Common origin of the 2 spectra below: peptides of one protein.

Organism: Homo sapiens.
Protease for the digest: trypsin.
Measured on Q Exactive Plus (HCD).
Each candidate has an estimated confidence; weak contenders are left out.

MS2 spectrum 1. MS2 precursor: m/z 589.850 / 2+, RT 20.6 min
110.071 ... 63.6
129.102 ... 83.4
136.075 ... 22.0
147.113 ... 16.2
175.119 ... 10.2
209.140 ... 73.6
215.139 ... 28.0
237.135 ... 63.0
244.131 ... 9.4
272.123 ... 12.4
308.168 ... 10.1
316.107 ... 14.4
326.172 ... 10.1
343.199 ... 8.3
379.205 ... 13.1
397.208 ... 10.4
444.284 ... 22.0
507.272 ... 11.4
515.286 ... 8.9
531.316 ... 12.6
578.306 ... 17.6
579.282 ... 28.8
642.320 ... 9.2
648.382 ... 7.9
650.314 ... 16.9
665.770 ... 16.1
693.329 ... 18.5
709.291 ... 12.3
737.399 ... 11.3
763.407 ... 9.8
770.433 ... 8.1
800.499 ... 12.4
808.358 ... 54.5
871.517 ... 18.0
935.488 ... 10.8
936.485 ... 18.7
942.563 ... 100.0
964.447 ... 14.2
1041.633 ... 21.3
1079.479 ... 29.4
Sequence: HVAAGLVSPSLK [confident, 99%]
Peak assignments:
y10 942.563
y1-H2O 129.102
a2 209.140
imm H 110.071
b2 237.135
y4 444.284
y11 1041.633
y9 871.517
y1 147.113
b4 379.205
y5 531.316
int(SPS) 272.123
y8 800.499
b3 308.168
b7 648.382

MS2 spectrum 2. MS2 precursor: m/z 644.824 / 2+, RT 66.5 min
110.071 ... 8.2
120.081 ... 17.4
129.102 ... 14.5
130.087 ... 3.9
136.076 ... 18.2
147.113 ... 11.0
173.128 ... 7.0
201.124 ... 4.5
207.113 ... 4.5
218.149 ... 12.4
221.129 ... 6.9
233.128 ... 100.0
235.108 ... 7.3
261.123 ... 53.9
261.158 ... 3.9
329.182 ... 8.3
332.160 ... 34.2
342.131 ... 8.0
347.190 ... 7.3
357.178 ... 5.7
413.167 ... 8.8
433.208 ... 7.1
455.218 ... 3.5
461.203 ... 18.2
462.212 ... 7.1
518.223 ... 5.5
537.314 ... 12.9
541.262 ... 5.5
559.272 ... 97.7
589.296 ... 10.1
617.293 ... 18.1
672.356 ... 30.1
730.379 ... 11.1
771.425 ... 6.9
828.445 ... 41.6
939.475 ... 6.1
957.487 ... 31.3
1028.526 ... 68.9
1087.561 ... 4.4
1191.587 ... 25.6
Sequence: PYAEGVIPDEAK [confident, 99%]
Peak assignments:
a2 233.128
y5 559.272
y10 1028.526
b2 261.123
y8 828.445
b3 332.160
y9 957.487
y6 672.356
y11 1191.587
imm Y 136.076
b4 461.203
b6 617.293
y1-H2O 129.102
y2 218.149
b7 730.379
y1 147.113
a6 589.296
int(PDEA) 413.167
y3-H2O 329.182
int(PDE) 342.131
y3 347.190
int(YA) 235.108
a4 433.208
y7 771.425
y9-H2O 939.475
int(AEGV) 357.178
y5-H2O 541.262
b5 518.223
y2-NH3 201.124
int(YA-CO) 207.113
y1-NH3 130.087

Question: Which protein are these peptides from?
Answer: Serine/arginine-rich splicing factor 11 (SRSF11, Q05519).

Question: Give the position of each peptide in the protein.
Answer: PYAEGVIPDEAK (109-120), HVAAGLVSPSLK (200-211).

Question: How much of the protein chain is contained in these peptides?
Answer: 5% (24 of 484 residues).